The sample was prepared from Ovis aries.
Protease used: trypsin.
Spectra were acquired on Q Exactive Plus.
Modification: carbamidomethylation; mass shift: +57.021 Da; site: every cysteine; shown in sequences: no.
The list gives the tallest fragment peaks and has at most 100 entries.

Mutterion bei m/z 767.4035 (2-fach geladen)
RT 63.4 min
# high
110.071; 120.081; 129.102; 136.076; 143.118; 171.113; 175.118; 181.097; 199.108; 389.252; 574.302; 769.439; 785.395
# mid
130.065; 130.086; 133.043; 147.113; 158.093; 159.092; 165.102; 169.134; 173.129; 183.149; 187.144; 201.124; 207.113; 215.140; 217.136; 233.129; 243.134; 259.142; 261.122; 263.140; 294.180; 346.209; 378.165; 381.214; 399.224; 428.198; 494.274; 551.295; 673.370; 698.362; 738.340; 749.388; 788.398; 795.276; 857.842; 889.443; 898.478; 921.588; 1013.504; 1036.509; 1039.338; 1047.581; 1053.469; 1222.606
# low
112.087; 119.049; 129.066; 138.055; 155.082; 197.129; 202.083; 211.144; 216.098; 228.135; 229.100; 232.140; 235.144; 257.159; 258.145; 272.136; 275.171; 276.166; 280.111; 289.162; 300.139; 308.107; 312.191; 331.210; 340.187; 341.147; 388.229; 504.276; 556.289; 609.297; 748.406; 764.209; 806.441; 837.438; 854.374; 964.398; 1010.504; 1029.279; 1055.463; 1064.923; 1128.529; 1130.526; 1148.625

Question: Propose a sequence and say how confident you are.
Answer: PTLSVFTDVPMAQK, probability 0.99

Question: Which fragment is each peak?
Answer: 147.11: y(1), 275.17: y(2), 346.21: y(3), 574.30: y(5), 673.37: y(6), 788.40: y(7), 889.44: y(8), 1036.51: y(9), 1222.61: y(11), 199.11: b(2), 312.19: b(3), 399.22: b(4), 129.10: y(1)-H2O, 130.09: y(1)-NH3, 257.16: y(2)-H2O, 258.15: y(2)-NH3, 181.10: b(2)-H2O, 294.18: b(3)-H2O, 381.21: b(4)-H2O, 171.11: a(2), 300.14: internal-PMA, 428.20: internal-PMAQ, 120.08: immonium F

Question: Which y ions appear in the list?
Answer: y1, y2, y3, y5, y6, y7, y8, y9 and y11.